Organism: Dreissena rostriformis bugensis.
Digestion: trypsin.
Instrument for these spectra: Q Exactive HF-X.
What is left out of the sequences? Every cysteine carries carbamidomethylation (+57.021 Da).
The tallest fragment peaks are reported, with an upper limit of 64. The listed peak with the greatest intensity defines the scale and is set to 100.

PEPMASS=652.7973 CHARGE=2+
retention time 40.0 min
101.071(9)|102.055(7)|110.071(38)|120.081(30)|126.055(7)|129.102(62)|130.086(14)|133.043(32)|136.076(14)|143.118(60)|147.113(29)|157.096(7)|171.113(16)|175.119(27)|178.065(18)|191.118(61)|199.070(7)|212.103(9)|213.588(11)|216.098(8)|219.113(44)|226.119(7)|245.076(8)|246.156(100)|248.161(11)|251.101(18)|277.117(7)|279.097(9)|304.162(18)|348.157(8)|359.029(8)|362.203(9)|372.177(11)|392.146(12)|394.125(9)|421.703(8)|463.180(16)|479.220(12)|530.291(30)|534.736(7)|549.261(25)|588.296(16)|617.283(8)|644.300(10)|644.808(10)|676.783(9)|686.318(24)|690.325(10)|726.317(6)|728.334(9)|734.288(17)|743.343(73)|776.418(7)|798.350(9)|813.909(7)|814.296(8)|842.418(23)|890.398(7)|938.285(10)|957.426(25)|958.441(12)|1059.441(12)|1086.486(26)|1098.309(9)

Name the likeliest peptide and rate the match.
* AFEDVGHSTDAR	confident, 99%

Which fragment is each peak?
m/z 102.055: imm E
m/z 110.071: imm H
m/z 120.081: imm F
m/z 129.102: internal VG-CO
m/z 157.096: internal VG
m/z 175.119: y1
m/z 191.118: a2
m/z 219.113: b2
m/z 245.076: internal ED
m/z 246.156: y2
m/z 277.117: internal FE
m/z 348.157: b3
m/z 372.177: y7²⁺
m/z 392.146: internal FED
m/z 421.703: y8²⁺
m/z 463.180: b4
m/z 479.220: y9²⁺
m/z 534.736: y10-H2O²⁺
m/z 549.261: y5
m/z 617.283: y11²⁺
m/z 686.318: y6
m/z 726.317: y7-NH3
m/z 743.343: y7
m/z 842.418: y8
m/z 957.426: y9
m/z 1059.441: b10
m/z 1086.486: y10

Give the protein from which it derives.
Cytochrome b5 (DPMN_174108, A0A9D4IHK1, Dreissena polymorpha), residues 57 to 68.

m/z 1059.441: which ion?
Ion b10 is the peak at m/z 1059.441: the first 10 residues (AFEDVGHSTD), charge 1+.

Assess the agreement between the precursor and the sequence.
The calculated value is m/z 652.7969, and the resulting error is +0.6 ppm.

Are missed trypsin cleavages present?
No missed sites.